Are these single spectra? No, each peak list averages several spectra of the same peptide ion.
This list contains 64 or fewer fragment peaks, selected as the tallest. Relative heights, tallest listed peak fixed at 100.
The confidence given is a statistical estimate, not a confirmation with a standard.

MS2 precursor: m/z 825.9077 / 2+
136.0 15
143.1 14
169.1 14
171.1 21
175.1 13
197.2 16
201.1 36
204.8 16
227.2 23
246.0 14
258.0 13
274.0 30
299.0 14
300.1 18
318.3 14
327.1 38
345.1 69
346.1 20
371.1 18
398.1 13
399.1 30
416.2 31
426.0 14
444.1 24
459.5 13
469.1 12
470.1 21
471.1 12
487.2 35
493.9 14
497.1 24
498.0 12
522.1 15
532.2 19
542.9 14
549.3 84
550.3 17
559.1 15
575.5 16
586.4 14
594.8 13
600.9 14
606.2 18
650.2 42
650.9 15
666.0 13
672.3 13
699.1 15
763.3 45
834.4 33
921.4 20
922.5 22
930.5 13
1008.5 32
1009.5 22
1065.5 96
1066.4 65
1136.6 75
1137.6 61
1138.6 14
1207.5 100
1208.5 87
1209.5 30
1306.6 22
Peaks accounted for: 175.1 (y1), 549.3 (y4), 650.2 (y5), 763.3 (y6), 834.4 (y7), 921.4 (y8), 1008.5 (y9), 1065.5 (y10), 1136.6 (y11), 1207.5 (y12), 1306.6 (y13), 274.0 (b3), 345.1 (b4), 444.1 (b5), 586.4 (b7), 532.2 (y4-NH3), 327.1 (b4-H2O), 497.1 (b6-H2O), 246.0 (a3), 416.2 (a5), 487.2 (a6), 136.0 (imm Y), 550.3 (y4 isotope), 1009.5 (y9 isotope), 1066.4 (y10 isotope), 1137.6 (y11 isotope), 1208.5 (y12 isotope)
Peptide call: SGEAVAAGSSAITPNYR
Reliability: 0.99
Other candidates: none close
Mods: none | Formula: C69H111N21O26 | Stretches of unproven order: S1-E3, P14-Y16

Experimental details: Source species: Zea mays. Fragmentation was done with HCD. Fragments were measured at unit resolution, so match them within 0.5 m/z.